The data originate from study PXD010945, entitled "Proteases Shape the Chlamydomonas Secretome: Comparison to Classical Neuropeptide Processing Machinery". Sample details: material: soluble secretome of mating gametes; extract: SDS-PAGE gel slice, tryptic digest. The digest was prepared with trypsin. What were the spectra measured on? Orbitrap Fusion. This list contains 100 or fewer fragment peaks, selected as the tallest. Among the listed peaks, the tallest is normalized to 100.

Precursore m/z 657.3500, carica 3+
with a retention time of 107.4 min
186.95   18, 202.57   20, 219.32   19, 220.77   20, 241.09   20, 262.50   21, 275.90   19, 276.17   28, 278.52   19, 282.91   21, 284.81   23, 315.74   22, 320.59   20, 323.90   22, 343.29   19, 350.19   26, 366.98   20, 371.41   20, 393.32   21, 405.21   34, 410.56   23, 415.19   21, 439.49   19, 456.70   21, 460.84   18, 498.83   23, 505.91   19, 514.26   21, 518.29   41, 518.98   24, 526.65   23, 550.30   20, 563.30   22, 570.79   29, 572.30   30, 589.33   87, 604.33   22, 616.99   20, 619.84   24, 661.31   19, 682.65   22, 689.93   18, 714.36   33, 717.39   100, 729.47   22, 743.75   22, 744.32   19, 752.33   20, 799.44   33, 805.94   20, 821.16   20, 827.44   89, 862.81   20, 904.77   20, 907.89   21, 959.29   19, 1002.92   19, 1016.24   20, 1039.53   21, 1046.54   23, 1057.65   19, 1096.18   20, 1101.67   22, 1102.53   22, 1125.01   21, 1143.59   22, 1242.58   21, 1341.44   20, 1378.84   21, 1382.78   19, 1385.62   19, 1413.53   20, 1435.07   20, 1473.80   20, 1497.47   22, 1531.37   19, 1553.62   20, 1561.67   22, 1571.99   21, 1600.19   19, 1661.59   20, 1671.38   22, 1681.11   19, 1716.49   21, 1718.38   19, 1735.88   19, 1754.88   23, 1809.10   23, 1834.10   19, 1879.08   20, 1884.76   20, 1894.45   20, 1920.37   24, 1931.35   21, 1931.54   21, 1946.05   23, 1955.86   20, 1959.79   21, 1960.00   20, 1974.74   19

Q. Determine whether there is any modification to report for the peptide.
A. Modifications to report: none.

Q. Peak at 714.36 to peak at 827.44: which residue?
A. Measured gap 113.08 versus residue mass 113.08: a match to leucine or isoleucine (L/I).

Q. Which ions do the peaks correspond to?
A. 276.17 y2, 350.19 y6-H2O^2, 405.21 y3, 518.29 y4, 563.30 y10-H2O^2, 570.79 b9^2, 572.30 y10^2, 589.33 y5, 619.84 y11-H2O^2, 714.36 b5, 717.39 y6, 799.44 a6, 827.44 b6, 1039.53 b8, 1046.54 y9, 1143.59 y10

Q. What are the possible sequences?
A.
1. LREWELPDTLQALETR (confidence 0.99)

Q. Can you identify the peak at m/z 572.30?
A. Peak at m/z 572.30, assigned y10^2: the last 10 residues (PDTLQALETR), charge 2+.

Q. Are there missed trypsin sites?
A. 1; cleavage was missed after R2.

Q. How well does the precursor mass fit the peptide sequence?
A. Error in ppm: +0.6 (calculated m/z 657.3496).

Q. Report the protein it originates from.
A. BRO1 domain-containing protein (CHLRE_01g004350v5, A0A2K3E4X9), residues 401 to 416.